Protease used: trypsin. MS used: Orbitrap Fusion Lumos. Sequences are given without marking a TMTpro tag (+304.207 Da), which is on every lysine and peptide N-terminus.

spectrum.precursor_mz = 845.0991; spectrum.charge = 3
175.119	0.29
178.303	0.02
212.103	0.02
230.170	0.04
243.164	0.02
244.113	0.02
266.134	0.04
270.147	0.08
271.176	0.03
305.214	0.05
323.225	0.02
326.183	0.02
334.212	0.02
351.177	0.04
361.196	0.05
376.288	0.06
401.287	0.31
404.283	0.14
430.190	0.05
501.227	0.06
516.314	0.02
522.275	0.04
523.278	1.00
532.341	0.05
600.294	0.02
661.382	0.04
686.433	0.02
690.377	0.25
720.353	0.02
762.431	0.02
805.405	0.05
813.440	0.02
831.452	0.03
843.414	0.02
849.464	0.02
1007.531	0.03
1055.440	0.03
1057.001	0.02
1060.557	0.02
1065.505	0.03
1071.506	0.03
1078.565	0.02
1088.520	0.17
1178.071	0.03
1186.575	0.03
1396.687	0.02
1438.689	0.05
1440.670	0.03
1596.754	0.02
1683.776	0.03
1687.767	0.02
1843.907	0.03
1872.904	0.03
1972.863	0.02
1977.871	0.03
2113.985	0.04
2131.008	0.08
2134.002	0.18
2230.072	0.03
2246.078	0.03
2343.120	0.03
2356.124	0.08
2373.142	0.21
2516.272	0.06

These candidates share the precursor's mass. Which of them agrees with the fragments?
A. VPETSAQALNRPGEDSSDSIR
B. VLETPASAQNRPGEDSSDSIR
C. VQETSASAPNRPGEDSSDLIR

Answer C: VQETSASAPNRPGEDSSDLIR. Per candidate, the matched b and y ions number 5 for A, 5 for B and 17 for C.

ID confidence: secure, 99%
Labelled peaks: {"y1": 175.119, "y3": 401.287, "y4": 516.314, "y6": 690.377, "y7": 805.405, "y10": 1088.520, "y18": 1872.904, "y20++": 1065.505, "b1": 404.283, "b2": 532.341, "b3": 661.382, "b4": 762.431, "b5": 849.464, "b7": 1007.531, "b8": 1078.565, "b15": 1843.907, "b19": 2246.078, "y2-NH3": 271.176, "y13-NH3": 1438.689, "y15-NH3": 1596.754, "y20-NH3++": 1057.001, "b5-H2O": 831.452, "b8-H2O": 1060.557, "a1": 376.288, "int PN": 212.103, "int PNRPG": 522.275, "tag ion": 305.214}